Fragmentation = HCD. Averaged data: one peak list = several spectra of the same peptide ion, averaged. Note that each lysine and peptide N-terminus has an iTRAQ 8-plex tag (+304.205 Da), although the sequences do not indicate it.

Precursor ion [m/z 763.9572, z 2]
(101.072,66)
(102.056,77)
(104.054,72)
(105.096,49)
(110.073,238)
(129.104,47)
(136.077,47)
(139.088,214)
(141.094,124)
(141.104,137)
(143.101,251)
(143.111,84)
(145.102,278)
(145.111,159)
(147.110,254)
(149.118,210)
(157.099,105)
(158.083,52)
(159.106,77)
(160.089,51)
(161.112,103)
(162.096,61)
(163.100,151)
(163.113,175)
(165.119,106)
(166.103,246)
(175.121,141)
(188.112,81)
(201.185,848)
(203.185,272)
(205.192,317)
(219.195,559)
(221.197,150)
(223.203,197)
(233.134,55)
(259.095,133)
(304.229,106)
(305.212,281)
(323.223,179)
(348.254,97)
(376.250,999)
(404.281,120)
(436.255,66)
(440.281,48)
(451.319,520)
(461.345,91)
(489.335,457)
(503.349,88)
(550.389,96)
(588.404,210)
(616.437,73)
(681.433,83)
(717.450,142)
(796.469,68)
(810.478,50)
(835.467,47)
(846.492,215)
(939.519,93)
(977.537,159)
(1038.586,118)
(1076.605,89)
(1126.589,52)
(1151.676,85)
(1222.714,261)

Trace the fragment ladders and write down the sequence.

The precursor has m/z 763.9572 and charge 2+, which gives a neutral mass of 1525.900 Da.

y series, C-terminal residue first, counted from water plus a proton (19.018):
y1 451.319: +432.301 = K(+304.21)
y2 550.389: +99.070 = V
y3 681.433: +131.044 = M
y4 810.478: +129.045 = E
y5 939.519: +129.041 = E
y6 1038.586: +99.067 = V
y7 1151.676: +113.090 = L/I
Intact peptide (MH+) less the final y ion: 375.23 = A with the terminal +304.21

b series, read from the N-terminus, starting from a proton (1.007):
b1 376.250: +375.243 = A with the terminal +304.21
b2 489.335: +113.085 = L/I
b3 588.404: +99.069 = V
b4 717.450: +129.046 = E
b5 846.492: +129.042 = E
b6 977.537: +131.045 = M
b7 1076.605: +99.068 = V
Delta mass, final b ion to full peptide (MH+ minus water): 432.29 = K(+304.21)

It matches AIVEEMVK, which is 1525.900 Da by calculation. The mass differences alone cannot distinguish L from I.

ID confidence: secure, 99%
Labelled peaks:
376.25 → b1
451.32 → y1
489.34 → b2
305.21 → whole tag
846.49 → b5
588.40 → b3
977.54 → b6
717.45 → b4
1038.59 → y6
348.25 → a1
550.39 → y2
939.52 → y5
461.35 → a2
1076.61 → b7
1151.68 → y7
681.43 → y3
102.06 → imm(E)
104.05 → imm(M)
810.48 → y4